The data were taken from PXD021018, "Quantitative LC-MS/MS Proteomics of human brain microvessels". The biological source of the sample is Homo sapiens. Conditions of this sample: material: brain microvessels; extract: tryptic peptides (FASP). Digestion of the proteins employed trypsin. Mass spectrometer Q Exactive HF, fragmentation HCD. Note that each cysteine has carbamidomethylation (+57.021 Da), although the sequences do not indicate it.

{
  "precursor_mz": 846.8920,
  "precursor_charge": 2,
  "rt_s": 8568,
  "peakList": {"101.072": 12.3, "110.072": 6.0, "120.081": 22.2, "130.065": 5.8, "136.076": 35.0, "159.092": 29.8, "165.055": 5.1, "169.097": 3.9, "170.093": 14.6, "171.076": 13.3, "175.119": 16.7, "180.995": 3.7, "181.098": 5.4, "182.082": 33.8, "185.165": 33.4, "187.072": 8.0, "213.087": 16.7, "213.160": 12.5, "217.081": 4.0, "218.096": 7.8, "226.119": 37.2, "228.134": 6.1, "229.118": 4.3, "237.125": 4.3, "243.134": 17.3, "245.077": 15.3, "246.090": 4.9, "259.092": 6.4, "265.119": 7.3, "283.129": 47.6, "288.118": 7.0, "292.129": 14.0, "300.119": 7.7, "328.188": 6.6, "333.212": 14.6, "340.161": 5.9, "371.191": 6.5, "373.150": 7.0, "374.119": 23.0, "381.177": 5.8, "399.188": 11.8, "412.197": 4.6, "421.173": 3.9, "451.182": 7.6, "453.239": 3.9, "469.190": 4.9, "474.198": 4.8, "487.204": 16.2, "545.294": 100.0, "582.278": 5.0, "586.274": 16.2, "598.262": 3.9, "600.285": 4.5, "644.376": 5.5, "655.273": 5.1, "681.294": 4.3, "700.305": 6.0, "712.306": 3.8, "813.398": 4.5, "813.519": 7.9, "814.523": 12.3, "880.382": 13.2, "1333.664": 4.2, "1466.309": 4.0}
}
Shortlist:
1) VIDEELNPQWGETY (99%)
Elemental formula: C76H109N17O27; Calculated mass: 1691.7679 Da; Error: +0.9 ppm; Explained intensity: 43%; Bonds covered: 8 of 13; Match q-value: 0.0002; Termini: one end was not made by the enzyme
Ions assigned:
182.082  y1 +Y
283.129  y2 +T
469.190  y4 +GE
655.273  y5 +W
880.382  y7 +PQ
213.160  b2 +VI
328.188  b3 +D
586.274  b5 +EE
813.398  b7 +LN
265.119  y2-H2O
451.182  y4-H2O
185.165  a2
288.118  int GET
340.161  int NPQ
373.150  int WGE
374.119  int DEE
412.197  int PQW
474.198  int WGET
487.204  int IDEE
598.262  int PQWGE
101.072  Q immonium
136.076  Y immonium
159.092  W immonium